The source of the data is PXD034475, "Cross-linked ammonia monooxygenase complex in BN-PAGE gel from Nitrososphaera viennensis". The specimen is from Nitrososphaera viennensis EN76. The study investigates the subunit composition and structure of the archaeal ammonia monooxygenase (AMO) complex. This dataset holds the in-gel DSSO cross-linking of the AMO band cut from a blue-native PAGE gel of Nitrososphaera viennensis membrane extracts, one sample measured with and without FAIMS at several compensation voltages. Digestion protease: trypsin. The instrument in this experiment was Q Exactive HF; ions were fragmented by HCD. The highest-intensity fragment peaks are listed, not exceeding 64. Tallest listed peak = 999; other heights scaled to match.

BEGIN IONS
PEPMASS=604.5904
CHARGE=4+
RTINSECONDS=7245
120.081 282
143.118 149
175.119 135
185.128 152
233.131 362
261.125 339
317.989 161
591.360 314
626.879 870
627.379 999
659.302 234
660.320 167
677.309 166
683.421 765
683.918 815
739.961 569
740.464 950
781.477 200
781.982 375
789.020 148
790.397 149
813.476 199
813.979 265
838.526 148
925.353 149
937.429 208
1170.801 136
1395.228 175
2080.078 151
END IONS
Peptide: M[Oxidation]IESSILM[Oxidation]IIAVFVYRKLTR
P(correct): 0.90
Chemical formula: C110H187N27O29S2; Calculated monoisotopic mass: 2414.3429 Da; Bonds covered: 8 of 19; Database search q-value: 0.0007; Protein match: Copper resistance protein CopC/CopD (NVIE_014310, A0A060HR63); Protein positions: 250-269; Precursor neutral mass: 2414.332 Da; Order not shown by the fragments: M1-I2, E3-I6, V12-T19
Matched peaks:
120.08	imm. F
175.12	y1
185.13	internal-IA
233.13	a2
261.13	b2
591.36	y9++
626.88	y10++
627.38	y10++ isotope
659.30	b6-H2O
677.31	b6
683.42	y11++
683.92	y11++ isotope
739.96	y12++
740.46	y12++ isotope
781.48	y13-CH4SO++
781.98	y13-CH4SO++ isotope
790.40	b7
813.48	y13++
813.98	y13++ isotope
937.43	b8